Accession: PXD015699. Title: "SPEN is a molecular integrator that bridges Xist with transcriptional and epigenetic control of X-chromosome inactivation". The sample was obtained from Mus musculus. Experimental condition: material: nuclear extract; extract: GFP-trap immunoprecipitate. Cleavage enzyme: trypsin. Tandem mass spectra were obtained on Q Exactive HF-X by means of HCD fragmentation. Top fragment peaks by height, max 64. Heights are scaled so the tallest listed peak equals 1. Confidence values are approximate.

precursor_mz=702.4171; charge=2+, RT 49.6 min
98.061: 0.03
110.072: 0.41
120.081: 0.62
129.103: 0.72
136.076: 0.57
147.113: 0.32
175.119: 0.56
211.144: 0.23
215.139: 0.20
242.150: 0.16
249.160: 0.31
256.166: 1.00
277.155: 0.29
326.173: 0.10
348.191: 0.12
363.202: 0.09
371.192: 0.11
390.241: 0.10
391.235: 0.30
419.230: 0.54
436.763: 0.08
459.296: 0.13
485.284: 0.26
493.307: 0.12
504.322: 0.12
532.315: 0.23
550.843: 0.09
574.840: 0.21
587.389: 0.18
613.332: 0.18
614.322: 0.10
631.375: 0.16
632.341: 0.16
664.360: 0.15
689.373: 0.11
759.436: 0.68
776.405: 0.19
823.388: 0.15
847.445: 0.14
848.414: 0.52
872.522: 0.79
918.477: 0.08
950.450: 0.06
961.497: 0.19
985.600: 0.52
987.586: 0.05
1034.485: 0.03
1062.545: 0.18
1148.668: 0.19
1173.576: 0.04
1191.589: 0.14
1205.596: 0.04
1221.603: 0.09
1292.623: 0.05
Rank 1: AALYIIGDKAQLK
Confidence: secure
Precursor error: +0.9 ppm
Bond coverage: 8 of 12
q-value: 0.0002
Protein's organism: Mus musculus
Measured neutral mass: 1402.820 Da
Fragment annotation: [(129.10, "y1-H2O"), (136.08, "imm(Y)"), (147.11, "y1"), (242.15, "internal QL"), (249.16, "internal LY-CO"), (256.17, "b3"), (277.16, "internal LY"), (348.19, "internal ALY"), (390.24, "internal LYI"), (391.24, "a4"), (419.23, "b4"), (436.76, "y8(2+)"), (459.30, "y4"), (493.31, "y9(2+)"), (504.32, "a5"), (532.32, "b5"), (574.84, "y10(2+)"), (587.39, "y5"), (631.38, "y11(2+)"), (759.44, "y7"), (872.52, "y8"), (985.60, "y9"), (1148.67, "y10")]
Probable co-eluting peptide: LTETLSEDTLAGR (2+), giving y1 175.12, b2 215.14, y6 632.34, y8 848.41, y9 961.50, y10 1062.55, y11 1191.59